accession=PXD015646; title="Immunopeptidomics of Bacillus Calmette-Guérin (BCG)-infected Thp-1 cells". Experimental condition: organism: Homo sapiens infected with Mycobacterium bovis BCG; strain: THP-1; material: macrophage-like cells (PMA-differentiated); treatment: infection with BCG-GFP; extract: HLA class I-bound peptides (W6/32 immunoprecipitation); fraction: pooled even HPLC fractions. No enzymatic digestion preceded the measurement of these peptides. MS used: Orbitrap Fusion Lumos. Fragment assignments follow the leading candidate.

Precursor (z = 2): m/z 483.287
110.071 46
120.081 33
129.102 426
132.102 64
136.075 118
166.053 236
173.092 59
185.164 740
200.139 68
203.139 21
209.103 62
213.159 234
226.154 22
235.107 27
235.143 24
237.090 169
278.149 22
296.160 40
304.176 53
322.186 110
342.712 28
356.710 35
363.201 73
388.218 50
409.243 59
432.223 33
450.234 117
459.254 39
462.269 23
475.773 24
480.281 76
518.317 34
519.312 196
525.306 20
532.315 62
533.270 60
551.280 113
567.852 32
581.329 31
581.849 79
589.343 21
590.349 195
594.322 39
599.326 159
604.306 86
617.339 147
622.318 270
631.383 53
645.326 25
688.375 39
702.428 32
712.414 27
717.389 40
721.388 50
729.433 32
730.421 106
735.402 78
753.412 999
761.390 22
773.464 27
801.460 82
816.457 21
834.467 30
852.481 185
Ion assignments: 132.10 -> y1 | 203.14 -> y2 | 519.31 -> y5 | 590.35 -> y6 | 753.41 -> y7 | 852.48 -> y8 | 213.16 -> b2 | 834.47 -> b8 | 735.40 -> y7-H2O | 816.46 -> b8-H2O | 185.16 -> a2 | 173.09 -> internal-TA | 200.14 -> internal-AK | 235.11 -> internal-YA | 363.20 -> internal-YAK | 388.22 -> internal-AKST | 450.23 -> internal-YAKS | 462.27 -> internal-VYAK | 136.08 -> Y immonium
Rank 1: IVYAKSTAL, 0.95
Explained intensity: 51%
From protein: FACT complex subunit SPT16 (SUPT16H, Q9Y5B9)